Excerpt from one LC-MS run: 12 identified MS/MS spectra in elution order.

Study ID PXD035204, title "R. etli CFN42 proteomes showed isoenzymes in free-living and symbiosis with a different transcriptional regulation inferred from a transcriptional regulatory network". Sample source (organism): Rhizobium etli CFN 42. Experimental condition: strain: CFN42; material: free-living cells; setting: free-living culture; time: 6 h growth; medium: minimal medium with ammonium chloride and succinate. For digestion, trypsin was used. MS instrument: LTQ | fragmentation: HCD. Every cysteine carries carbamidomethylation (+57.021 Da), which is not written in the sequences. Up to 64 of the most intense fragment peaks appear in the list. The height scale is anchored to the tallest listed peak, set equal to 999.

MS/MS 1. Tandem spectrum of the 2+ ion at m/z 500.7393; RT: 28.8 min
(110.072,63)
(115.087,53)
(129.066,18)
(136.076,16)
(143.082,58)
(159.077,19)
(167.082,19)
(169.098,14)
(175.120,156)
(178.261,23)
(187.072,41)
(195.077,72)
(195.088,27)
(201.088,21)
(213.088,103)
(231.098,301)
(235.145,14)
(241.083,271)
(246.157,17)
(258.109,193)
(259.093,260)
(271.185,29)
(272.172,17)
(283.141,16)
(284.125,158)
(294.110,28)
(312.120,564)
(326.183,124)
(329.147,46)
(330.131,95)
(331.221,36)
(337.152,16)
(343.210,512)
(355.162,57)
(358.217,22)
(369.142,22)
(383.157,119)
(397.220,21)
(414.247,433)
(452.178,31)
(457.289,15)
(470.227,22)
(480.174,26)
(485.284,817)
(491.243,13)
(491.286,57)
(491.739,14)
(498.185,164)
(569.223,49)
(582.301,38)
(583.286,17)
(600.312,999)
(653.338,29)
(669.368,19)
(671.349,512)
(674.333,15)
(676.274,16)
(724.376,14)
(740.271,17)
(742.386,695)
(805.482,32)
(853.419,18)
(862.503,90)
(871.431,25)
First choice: EEAADAAPAR 99%
Modifications: none | Elemental formula: C40H65N13O17 | Theoretical neutral mass: 999.4621 Da | Intensity explained: 87%
Peak identities: [(115.087, "int. AA-28"), (143.082, "int. AA"), (159.077, "int. AD-28"), (169.098, "int. AP"), (175.120, "y1"), (187.072, "int. AD"), (201.088, "int. EA"), (231.098, "a2"), (241.083, "b2-18"), (246.157, "y2"), (258.109, "int. AAD"), (259.093, "b2"), (312.120, "b3-18"), (326.183, "y3-17"), (329.147, "int. AADA"), (330.131, "b3"), (343.210, "y3"), (355.162, "int. DAAP"), (383.157, "b4-18"), (397.220, "y4-17"), (414.247, "y4"), (485.284, "y5"), (491.739, "precursor-18^2+"), (498.185, "b5-18"), (569.223, "b6-18"), (582.301, "y6-18"), (583.286, "y6-17"), (600.312, "y6"), (653.338, "y7-18"), (671.349, "y7"), (724.376, "y8-18"), (742.386, "y8"), (853.419, "y9-18"), (871.431, "y9")]

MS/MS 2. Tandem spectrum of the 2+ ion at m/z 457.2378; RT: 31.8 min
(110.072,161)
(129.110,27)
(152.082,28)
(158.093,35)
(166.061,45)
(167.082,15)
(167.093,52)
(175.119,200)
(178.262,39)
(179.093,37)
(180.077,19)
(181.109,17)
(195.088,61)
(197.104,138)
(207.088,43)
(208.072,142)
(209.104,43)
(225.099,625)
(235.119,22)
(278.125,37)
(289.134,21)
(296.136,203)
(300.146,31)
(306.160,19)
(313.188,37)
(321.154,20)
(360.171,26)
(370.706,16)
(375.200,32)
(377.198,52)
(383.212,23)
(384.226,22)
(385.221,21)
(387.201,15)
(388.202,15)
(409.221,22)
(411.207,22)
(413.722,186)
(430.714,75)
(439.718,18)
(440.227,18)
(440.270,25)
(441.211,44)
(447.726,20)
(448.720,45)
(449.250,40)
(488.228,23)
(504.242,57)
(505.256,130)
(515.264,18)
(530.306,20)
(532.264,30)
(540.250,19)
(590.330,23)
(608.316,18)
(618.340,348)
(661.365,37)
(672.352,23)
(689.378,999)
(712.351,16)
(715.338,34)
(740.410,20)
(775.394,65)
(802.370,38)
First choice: SHALQAMR 99%
Modifications: none | Elemental formula: C37H64N14O11S | Theoretical neutral mass: 912.4600 Da | Intensity explained: 72%
Peak identities: [(110.072, "imm(H)"), (158.093, "y1-17"), (175.119, "y1"), (181.109, "int. HA-28"), (197.104, "a2"), (207.088, "b2-18"), (209.104, "int. HA"), (225.099, "b2"), (278.125, "b3-18"), (289.134, "y2-17"), (296.136, "b3"), (306.160, "y2"), (313.188, "int. ALQ"), (360.171, "y3-17"), (377.198, "y3"), (384.226, "int. ALQA"), (409.221, "b4"), (413.722, "y7^2+"), (488.228, "y4-17"), (505.256, "y4"), (608.316, "b6"), (618.340, "y5"), (672.352, "y6-17"), (689.378, "y6")]

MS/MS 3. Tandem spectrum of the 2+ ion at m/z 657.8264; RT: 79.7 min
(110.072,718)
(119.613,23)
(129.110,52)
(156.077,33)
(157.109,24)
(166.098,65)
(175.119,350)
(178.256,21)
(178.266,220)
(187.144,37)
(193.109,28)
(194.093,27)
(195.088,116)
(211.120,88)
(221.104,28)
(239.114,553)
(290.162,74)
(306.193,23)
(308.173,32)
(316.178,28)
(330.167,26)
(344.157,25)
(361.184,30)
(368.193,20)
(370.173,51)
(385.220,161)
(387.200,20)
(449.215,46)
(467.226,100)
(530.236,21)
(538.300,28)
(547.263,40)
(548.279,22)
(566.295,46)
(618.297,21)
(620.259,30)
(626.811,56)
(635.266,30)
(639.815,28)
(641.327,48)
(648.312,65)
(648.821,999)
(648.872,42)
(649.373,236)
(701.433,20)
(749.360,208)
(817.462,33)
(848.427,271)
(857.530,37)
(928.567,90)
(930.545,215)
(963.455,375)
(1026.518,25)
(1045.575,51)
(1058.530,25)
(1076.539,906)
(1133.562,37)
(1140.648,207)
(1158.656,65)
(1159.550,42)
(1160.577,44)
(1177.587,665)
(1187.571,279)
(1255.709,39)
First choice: HTLDVTTWGER 99%
Modifications: none | Elemental formula: C57H87N17O19 | Theoretical neutral mass: 1313.6364 Da | Intensity explained: 68%
Peak identities: [(110.072, "imm(H)"), (157.109, "y1-18"), (175.119, "y1"), (211.120, "a2"), (221.104, "b2-18"), (239.114, "b2"), (330.167, "int. TLD"), (344.157, "y3-17"), (361.184, "y3"), (449.215, "b4-18"), (467.226, "b4"), (530.236, "y4-17"), (538.300, "a5"), (547.263, "y4"), (548.279, "b5-18"), (566.295, "b5"), (648.312, "y5"), (648.821, "precursor-18^2+"), (749.360, "y6"), (848.427, "y7"), (963.455, "y8"), (1058.530, "y9-18"), (1076.539, "y9"), (1177.587, "y10")]

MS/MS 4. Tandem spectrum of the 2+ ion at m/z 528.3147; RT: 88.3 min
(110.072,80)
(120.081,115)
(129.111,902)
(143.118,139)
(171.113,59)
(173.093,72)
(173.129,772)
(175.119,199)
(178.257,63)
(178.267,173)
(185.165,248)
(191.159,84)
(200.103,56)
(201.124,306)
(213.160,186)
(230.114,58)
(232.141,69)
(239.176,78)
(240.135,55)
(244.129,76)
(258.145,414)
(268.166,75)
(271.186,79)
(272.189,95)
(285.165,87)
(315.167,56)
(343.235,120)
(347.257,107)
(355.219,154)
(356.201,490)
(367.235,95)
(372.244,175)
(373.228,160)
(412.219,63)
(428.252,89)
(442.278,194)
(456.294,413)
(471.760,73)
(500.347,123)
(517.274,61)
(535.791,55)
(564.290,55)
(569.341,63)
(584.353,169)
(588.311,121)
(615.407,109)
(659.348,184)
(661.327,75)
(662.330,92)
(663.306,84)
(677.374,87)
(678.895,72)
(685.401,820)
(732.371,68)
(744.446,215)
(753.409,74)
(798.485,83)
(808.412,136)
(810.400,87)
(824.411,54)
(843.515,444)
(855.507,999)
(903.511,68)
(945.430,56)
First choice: SLGITQPALR 99%
Modifications: none | Elemental formula: C46H82N14O14 | Theoretical neutral mass: 1054.6135 Da | Intensity explained: 38%
Peak identities: [(173.129, "a2"), (175.119, "y1"), (201.124, "b2"), (240.135, "b3-18"), (258.145, "b3"), (456.294, "y4"), (584.353, "y5"), (685.401, "y6"), (798.485, "y7"), (855.507, "y8")]

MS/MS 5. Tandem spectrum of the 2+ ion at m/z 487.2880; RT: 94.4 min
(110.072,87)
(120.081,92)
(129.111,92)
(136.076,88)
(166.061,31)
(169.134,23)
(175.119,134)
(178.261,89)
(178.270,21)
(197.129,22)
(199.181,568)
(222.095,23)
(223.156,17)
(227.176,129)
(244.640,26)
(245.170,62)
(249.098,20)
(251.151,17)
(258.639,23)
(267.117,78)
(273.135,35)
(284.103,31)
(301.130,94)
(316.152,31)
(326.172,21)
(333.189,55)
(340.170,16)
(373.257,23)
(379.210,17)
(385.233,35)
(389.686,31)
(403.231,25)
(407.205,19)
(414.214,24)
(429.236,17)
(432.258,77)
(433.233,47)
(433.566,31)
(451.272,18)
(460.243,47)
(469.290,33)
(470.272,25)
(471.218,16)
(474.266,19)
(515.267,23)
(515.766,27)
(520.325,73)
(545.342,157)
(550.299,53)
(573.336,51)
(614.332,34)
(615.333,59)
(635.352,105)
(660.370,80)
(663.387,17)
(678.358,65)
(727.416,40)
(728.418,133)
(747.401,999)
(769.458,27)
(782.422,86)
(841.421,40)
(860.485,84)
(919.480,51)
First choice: LISDLVSAR 99%
Modifications: none | Elemental formula: C42H76N12O14 | Theoretical neutral mass: 972.5604 Da | Intensity explained: 53%
Peak identities: [(175.119, "y1"), (199.181, "a2"), (227.176, "b2"), (316.152, "int. ISD"), (333.189, "y3"), (429.236, "b4"), (432.258, "y4"), (545.342, "y5"), (660.370, "y6"), (728.418, "b7"), (747.401, "y7"), (860.485, "y8")]
Looks chimeric with: YHIQHFDFVVR, charge 3, m/z 487.59; its peaks: b2 301.130, y3 373.257, b3 414.214, y4 520.325, y5 635.352, y6 782.422, y7 919.480

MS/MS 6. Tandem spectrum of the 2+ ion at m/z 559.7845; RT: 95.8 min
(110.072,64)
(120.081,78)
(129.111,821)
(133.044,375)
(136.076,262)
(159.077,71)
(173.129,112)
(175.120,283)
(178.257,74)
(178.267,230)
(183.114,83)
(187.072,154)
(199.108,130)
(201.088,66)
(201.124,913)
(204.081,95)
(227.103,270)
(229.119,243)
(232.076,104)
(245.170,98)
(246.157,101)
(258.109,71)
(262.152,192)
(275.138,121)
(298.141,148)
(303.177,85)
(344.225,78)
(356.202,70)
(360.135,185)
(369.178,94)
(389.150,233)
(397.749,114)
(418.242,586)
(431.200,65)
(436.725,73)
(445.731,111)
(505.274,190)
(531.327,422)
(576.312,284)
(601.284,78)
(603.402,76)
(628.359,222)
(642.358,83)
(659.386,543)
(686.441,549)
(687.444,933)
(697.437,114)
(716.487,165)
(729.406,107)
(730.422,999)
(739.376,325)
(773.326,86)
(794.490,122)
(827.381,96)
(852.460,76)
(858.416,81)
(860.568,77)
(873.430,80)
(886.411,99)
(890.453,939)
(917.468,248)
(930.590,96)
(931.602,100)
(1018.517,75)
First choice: DLCAQLGVSR 99%
Modifications: only the fixed ones | Elemental formula: C45H79N15O16S | Theoretical neutral mass: 1117.5550 Da | Intensity explained: 46%
Peak identities: [(133.044, "imm(C(cam))"), (175.120, "y1"), (201.124, "a2"), (204.081, "int. CA-28"), (229.119, "b2"), (232.076, "int. CA"), (262.152, "y2"), (360.135, "int. CAQ"), (389.150, "b3"), (418.242, "y4"), (436.725, "y8-18^2+"), (445.731, "y8^2+"), (531.327, "y5"), (642.358, "y6-17"), (659.386, "y6"), (730.422, "y7"), (873.430, "y8-17"), (890.453, "y8")]
Looks chimeric with: RPETECLPPLVAAAR, charge 3, m/z 560.64; its peaks: y2 246.157, y7 697.437, b6 773.326, y8 794.490, b7 886.411

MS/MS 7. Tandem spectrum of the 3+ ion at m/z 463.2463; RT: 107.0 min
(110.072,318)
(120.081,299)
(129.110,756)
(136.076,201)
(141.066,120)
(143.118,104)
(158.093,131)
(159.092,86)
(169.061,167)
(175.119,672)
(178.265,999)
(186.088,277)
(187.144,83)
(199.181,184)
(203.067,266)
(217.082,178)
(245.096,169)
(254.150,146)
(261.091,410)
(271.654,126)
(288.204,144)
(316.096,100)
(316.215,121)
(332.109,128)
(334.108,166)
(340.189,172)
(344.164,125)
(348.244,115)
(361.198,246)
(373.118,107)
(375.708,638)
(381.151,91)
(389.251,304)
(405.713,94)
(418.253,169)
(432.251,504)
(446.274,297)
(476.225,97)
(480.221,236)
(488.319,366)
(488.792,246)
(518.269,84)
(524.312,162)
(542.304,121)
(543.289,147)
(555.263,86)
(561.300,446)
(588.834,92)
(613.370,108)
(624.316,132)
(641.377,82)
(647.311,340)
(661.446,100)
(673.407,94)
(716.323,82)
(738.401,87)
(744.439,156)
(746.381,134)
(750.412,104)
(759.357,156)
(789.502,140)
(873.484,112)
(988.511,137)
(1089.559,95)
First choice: ANLTDEAYHLIK 90%
Modifications: none | Elemental formula: C62H98N16O20 | Theoretical neutral mass: 1386.7143 Da | Intensity explained: 13%
Peak identities: [(110.072, "imm(H)"), (136.076, "imm(Y)"), (158.093, "a2"), (169.061, "b2-17"), (186.088, "b2"), (187.144, "y3^2+"), (673.407, "y5"), (744.439, "y6"), (873.484, "y7"), (988.511, "y8"), (1089.559, "y9")]

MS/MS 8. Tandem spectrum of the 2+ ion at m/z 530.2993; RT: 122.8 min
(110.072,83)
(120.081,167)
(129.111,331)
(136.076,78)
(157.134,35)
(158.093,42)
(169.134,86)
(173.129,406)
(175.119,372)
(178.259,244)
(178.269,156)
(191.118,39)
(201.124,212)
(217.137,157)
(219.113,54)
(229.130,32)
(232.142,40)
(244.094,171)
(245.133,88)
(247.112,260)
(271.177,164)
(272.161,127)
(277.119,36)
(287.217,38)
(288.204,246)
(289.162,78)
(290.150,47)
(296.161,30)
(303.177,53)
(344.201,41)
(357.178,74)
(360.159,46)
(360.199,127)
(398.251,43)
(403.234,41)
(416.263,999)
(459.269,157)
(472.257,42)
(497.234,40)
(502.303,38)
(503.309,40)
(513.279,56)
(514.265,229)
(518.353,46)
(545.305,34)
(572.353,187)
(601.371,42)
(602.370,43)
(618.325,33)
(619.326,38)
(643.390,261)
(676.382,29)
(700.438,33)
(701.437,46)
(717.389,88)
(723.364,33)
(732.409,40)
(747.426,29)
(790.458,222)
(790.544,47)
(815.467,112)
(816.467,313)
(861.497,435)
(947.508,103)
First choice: IMDVVVDIR 99%
Modifications: none | Elemental formula: C46H82N12O14S | Theoretical neutral mass: 1058.5794 Da | Intensity explained: 17%
Peak identities: [(158.093, "y1-17"), (175.119, "y1"), (217.137, "a2"), (245.133, "b2"), (271.177, "y2-17"), (288.204, "y2"), (360.159, "b3"), (403.234, "y3"), (502.303, "y4"), (601.371, "y5"), (700.438, "y6"), (815.467, "y7")]

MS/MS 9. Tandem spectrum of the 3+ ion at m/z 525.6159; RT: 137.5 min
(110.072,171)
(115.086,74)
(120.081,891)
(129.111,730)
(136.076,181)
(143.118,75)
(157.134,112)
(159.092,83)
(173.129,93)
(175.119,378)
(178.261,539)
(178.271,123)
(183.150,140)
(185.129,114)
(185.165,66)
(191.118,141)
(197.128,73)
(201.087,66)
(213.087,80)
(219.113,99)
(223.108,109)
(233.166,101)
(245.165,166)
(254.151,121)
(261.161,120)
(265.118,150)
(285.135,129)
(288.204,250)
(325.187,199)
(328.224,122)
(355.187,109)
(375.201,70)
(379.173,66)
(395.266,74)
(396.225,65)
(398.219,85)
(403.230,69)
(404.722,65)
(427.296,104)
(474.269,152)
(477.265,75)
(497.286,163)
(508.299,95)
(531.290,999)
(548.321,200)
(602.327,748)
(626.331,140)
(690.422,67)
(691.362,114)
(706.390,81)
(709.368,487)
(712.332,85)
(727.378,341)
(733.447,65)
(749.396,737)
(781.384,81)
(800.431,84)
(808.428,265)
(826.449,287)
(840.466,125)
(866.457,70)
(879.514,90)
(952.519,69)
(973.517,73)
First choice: HFLVETVFAGGEIR 99%
Modifications: none | Elemental formula: C73H111N19O20 | Theoretical neutral mass: 1573.8253 Da | Intensity explained: 56%
Peak identities: [(110.072, "imm(H)"), (120.081, "imm(F)"), (175.119, "y1"), (191.118, "int. FA-28"), (219.113, "int. FA"), (233.166, "int. FL-28"), (261.161, "int. FL"), (285.135, "b2"), (288.204, "y2"), (355.187, "b6-18^2+"), (375.201, "y7^2+"), (398.219, "b3"), (404.722, "b7-18^2+"), (474.269, "y4"), (497.286, "b4"), (531.290, "y5"), (602.327, "y6"), (626.331, "b5"), (709.368, "b6-18"), (727.378, "b6"), (749.396, "y7"), (826.449, "b7"), (973.517, "b8")]

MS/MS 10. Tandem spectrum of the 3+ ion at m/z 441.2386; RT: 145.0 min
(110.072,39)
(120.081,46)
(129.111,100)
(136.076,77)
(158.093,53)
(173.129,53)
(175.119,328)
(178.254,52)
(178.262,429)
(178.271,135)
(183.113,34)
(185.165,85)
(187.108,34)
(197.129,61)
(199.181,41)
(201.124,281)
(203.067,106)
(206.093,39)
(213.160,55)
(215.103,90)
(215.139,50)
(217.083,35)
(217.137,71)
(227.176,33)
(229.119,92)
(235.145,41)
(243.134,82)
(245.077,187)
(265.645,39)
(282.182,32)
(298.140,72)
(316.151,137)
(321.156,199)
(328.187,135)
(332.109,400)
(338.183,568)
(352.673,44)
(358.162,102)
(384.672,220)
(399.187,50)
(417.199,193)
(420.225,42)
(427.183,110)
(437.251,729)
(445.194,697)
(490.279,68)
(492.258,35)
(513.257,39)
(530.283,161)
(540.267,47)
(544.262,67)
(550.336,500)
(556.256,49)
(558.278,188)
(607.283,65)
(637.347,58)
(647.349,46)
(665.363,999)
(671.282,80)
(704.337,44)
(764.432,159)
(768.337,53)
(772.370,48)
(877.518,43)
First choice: ISDEIVDLVYR 99%
Modifications: none | Elemental formula: C59H96N14O20 | Theoretical neutral mass: 1320.6925 Da | Intensity explained: 78%
Peak identities: [(136.076, "imm(Y)"), (158.093, "y1-17"), (173.129, "a2"), (175.119, "y1"), (183.113, "b2-18"), (185.165, "int. IV-28"), (187.108, "int. VD-28"), (201.124, "b2"), (203.067, "int. SD"), (213.160, "int. IV"), (215.103, "int. VD"), (215.139, "int. EI-28"), (217.083, "int. DE-28"), (229.119, "int. DL"), (243.134, "int. EI"), (245.077, "int. DE"), (298.140, "b3-18"), (316.151, "b3"), (321.156, "y2-17"), (328.187, "int. IVD"), (332.109, "int. SDE"), (338.183, "y2"), (358.162, "int. DEI"), (417.199, "a4"), (420.225, "y3-17"), (427.183, "b4-18"), (437.251, "y3"), (445.194, "b4"), (530.283, "a5"), (540.267, "b5-18"), (550.336, "y4"), (558.278, "b5"), (647.349, "y5-18"), (665.363, "y5"), (764.432, "y6"), (772.370, "b7"), (877.518, "y7")]

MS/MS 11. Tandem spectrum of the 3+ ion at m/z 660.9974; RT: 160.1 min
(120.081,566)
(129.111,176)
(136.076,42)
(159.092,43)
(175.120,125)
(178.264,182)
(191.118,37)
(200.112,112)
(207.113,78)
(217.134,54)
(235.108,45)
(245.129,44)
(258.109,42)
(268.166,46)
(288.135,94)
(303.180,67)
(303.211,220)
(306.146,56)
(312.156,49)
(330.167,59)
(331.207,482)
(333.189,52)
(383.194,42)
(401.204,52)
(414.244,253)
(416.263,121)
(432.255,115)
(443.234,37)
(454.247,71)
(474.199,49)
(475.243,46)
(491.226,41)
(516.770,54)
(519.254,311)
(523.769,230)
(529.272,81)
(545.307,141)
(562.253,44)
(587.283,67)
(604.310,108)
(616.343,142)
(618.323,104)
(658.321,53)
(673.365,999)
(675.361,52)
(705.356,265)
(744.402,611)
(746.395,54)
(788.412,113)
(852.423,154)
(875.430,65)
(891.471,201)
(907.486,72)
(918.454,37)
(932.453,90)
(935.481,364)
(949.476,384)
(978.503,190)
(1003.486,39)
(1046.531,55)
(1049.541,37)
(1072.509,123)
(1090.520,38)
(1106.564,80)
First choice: ASFANIAAEGASFAGAELQR 99%
Modifications: none | Elemental formula: C86H133N25O29 | Theoretical neutral mass: 1979.9701 Da | Intensity explained: 48%
Peak identities: [(120.081, "imm(F)"), (175.120, "y1"), (207.113, "int. SF-28"), (235.108, "int. SF"), (258.109, "int. AEG"), (288.135, "b3-18"), (303.180, "y2"), (306.146, "b3"), (416.263, "y3"), (474.199, "b5-17"), (491.226, "b5"), (545.307, "y4"), (587.283, "b6-17"), (604.310, "b6"), (616.343, "y5"), (658.321, "b7-17"), (673.365, "y6"), (744.402, "y7"), (875.430, "b9"), (891.471, "y8"), (932.453, "b10"), (978.503, "y9"), (1003.486, "b11"), (1049.541, "y10"), (1072.509, "b12-18"), (1090.520, "b12"), (1106.564, "y11")]
Looks chimeric with: FLLHYNFPPFSVGETGR, charge 3, m/z 661.00; its peaks: y3 333.189, y5 519.254, y6 618.323, y7 705.356, b6 788.412, y8 852.423, b7 935.481, y9 949.476, y10 1046.531

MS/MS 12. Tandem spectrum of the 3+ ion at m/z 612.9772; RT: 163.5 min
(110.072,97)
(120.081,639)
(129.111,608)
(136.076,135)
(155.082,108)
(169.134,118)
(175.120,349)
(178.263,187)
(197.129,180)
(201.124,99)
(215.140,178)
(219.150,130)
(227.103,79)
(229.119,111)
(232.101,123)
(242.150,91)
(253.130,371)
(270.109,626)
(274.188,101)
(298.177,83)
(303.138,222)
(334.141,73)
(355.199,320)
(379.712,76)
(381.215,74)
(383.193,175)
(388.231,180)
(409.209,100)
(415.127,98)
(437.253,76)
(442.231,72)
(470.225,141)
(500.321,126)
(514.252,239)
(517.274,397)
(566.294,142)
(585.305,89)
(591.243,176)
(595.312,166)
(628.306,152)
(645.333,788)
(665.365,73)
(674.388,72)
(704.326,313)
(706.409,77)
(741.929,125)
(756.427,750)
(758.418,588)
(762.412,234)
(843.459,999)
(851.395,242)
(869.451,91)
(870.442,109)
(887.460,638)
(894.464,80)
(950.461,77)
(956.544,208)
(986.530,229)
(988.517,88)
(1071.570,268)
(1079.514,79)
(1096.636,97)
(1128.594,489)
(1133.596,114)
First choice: FADQEIFVEIQENVR 99%
Modifications: none | Elemental formula: C82H125N21O27 | Theoretical neutral mass: 1835.9054 Da | Intensity explained: 38%
Peak identities: [(120.081, "imm(F)"), (175.120, "y1"), (274.188, "y2"), (334.141, "b3"), (379.712, "y6^2+"), (388.231, "y3"), (517.274, "y4"), (591.243, "b5"), (628.306, "y5-17"), (645.333, "y5"), (704.326, "b6"), (758.418, "y6"), (851.395, "b7"), (869.451, "y7-18"), (870.442, "y7-17"), (887.460, "y7"), (950.461, "b8"), (986.530, "y8"), (1079.514, "b9"), (1133.596, "y9")]